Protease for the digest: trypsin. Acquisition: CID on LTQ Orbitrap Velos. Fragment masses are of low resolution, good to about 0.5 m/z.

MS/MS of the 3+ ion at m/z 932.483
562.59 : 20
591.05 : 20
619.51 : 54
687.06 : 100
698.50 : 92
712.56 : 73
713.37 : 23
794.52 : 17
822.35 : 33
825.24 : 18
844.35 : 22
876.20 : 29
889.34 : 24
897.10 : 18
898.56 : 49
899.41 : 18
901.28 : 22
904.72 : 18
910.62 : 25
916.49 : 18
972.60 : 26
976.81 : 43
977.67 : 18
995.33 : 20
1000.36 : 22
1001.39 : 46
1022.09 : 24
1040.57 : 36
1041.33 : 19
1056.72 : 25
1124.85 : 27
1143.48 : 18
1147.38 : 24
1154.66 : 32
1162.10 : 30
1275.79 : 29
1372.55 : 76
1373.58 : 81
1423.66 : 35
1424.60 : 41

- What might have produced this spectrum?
  (tmt)-TNHLVTVEGGWPQFGVGAEIC(nem)AR 99%

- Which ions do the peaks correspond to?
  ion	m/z
b8++	562.59
b9++	591.05
b10++	619.51
y12++	687.06
b11++	712.56
b5+	794.52
y22+++	822.35
b13++	825.24
y7+	844.35
b14-H2O++	889.34
b14++	898.56
y16++	901.28
b16++	976.81
y9+	1000.36
y18++	1001.39
b18++	1040.57
y10+	1147.38
b20++	1162.10
b21++	1275.79
y12+	1372.55
y12+ 13C	1373.58
b11+	1423.66

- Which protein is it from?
  Pyruvate dehydrogenase E1 component subunit beta, mitochondrial (Pdhb, Q9D051), residues 286 to 308.

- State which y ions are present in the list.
  y7, y9, y10, y12, y16, y18 and y22.

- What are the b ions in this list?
  b5, b8, b9, b10, b11, b13, b14, b16, b18, b20 and b21.